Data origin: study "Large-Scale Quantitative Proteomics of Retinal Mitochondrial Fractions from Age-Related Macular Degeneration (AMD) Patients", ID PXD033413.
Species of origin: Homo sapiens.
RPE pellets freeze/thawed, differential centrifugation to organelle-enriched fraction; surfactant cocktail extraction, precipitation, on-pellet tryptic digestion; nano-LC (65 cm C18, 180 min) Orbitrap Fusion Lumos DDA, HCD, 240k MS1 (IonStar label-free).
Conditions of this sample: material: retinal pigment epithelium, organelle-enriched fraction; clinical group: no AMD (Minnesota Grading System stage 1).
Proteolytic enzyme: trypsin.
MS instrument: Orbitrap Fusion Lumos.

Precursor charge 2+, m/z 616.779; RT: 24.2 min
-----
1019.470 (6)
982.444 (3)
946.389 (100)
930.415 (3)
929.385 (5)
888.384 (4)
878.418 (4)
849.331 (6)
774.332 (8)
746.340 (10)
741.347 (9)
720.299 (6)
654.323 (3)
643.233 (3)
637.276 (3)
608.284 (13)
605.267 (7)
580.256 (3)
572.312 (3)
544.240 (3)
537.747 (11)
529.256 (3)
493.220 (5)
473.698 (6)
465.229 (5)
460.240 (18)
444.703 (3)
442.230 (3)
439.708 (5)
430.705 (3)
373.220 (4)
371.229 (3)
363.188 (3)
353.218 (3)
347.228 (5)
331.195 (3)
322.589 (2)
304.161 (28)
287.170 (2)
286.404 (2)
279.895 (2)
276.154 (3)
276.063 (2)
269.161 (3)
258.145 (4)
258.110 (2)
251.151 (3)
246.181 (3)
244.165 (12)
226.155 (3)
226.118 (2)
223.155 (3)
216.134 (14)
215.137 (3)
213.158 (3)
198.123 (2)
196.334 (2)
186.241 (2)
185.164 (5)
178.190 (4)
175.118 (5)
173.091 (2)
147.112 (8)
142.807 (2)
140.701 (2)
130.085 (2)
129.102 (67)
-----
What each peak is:
ion	m/z
y1	175.118
y2	304.161
y4	605.267
y5	720.299
y6	849.331
y7	946.389
y7++	473.698
y8++	537.747
b3	287.170
b3-H2O	269.161
int SKPE	442.230
int PEDWD	643.233
Call: ASKPEDWDER [99%]
PTMs: none | Chemical formula: C52H77N15O20 | Monoisotopic mass: 1231.5469 Da | Backbone bonds with an ion: 7 of 9 | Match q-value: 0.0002 | Taxon: Homo sapiens | Precursor neutral mass: 1231.543 Da | Cleavage: one end was not made by the enzyme | Residues the ladder does not order: A1-S2, W7-D8